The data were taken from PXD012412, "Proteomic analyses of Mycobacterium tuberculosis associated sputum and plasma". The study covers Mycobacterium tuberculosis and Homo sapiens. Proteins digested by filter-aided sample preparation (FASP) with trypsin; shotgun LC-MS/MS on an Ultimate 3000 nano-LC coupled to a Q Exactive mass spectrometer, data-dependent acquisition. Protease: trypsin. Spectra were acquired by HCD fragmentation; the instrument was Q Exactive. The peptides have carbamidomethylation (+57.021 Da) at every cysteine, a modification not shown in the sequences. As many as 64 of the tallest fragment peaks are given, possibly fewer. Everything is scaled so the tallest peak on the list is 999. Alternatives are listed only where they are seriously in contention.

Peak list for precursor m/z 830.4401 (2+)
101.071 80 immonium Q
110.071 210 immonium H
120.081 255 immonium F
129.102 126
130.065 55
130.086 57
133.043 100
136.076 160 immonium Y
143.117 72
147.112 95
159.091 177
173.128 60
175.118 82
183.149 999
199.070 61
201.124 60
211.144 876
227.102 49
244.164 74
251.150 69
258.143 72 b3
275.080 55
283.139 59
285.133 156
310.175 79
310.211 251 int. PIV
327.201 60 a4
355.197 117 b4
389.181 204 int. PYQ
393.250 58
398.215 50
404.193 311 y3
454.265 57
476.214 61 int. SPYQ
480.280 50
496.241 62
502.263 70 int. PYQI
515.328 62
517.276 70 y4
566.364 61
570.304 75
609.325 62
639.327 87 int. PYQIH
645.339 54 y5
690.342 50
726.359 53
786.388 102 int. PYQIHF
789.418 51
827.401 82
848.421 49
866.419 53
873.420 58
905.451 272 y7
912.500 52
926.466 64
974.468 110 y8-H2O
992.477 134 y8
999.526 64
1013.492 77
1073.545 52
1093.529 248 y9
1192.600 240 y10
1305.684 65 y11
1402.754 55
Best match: SGIPIVTSPYQIHFT
Match confidence: 99%
Modifications: none | Monoisotopic mass: 1658.8668 Da | Mass error: -0.7 ppm | Explained intensity: 41% | Backbone bonds with an ion: 9 of 14 | From protein: Complement C3 (C3, P01024) | Species: Homo sapiens | Precursor neutral mass: 1658.866 Da | Stretches of unproven order: S1-I3, P9-Y10, H13-T15